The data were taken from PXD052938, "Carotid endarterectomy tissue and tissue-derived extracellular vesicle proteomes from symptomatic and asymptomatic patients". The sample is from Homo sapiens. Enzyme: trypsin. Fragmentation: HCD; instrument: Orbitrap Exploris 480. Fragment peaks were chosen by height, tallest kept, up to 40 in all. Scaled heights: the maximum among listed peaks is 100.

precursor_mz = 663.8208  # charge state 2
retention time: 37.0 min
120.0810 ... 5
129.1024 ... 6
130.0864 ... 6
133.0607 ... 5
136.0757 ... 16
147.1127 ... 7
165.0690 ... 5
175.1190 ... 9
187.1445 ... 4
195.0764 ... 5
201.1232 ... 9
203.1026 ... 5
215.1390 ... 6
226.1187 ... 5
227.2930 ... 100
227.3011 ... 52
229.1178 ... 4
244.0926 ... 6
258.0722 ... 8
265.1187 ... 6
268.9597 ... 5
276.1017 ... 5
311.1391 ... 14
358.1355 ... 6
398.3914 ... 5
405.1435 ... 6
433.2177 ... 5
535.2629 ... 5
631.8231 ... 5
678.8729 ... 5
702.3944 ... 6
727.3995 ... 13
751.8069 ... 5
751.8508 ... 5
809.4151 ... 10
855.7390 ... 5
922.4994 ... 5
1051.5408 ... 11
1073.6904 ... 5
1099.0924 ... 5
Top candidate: M[+15.9949]QEIYQELTR
ID confidence: 90%
Modifications: oxidation on M1; Molecular formula: C56H91N15O20S; Monoisotopic mass: 1325.6286 Da; Error: -1.1 ppm; Explained intensity: 17%; Bonds covered: 4 of 9; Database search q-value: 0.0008; Protein match: CD209 antigen (CD209, Q9NNX6); Taxon: Homo sapiens; Precursor neutral mass: 1325.627 Da; Order not fixed by the main ion series: M1-Q2, Y5-T9
Peaks accounted for: 136.0757 = imm(Y), 1051.5408 = y8, 809.4151 = y6, 175.1190 = y1, 405.1435 = b3, 922.4994 = y7, 276.1017 = b2, 631.8231 = parent-CH4SO²⁺